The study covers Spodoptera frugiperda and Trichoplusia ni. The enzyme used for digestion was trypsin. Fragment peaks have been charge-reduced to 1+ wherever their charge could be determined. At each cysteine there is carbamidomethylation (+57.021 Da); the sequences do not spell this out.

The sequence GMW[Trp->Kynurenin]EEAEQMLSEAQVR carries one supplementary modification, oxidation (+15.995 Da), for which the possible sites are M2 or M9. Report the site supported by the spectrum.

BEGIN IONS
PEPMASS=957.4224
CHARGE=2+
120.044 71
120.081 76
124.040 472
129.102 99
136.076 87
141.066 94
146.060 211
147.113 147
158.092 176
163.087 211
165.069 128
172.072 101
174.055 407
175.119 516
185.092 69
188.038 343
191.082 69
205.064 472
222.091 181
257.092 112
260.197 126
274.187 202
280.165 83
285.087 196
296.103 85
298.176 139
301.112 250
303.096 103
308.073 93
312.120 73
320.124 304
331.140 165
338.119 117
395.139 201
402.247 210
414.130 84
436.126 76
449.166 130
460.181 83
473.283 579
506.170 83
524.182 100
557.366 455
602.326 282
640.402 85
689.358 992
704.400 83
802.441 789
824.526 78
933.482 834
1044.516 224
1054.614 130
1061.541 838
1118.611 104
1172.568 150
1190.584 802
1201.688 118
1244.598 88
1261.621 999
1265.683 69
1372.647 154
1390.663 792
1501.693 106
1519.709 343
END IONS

Modification at M2 explains y8 at 933.482, y9 at 1061.541 and y11 at 1261.621; modification at M9 does not. Site assignment: M2 (GM[Oxidation]W[Trp->Kynurenin]EEAEQMLSEAQVR).

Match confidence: 90%
Fragment ions:
175.12,y1
274.19,y2
402.25,y3
473.28,y4
602.33,y5
689.36,y6
802.44,y7
933.48,y8
1061.54,y9
1190.58,y10
1261.62,y11
1390.66,y12
1519.71,y13
205.06,b2
395.14,b3
524.18,b4
158.09,y1-NH3
1044.52,y9-NH3
1172.57,y10-H2O
1244.60,y11-NH3
1372.65,y12-H2O
1501.69,y13-H2O
141.07,b2-CH4SO
331.14,b3-CH4SO
460.18,b4-CH4SO
506.17,b4-H2O
320.12,internal-W[Trp->Kynurenin]E
338.12,internal-M[Oxidation]W[Trp->Kynurenin]
449.17,internal-W[Trp->Kynurenin]EE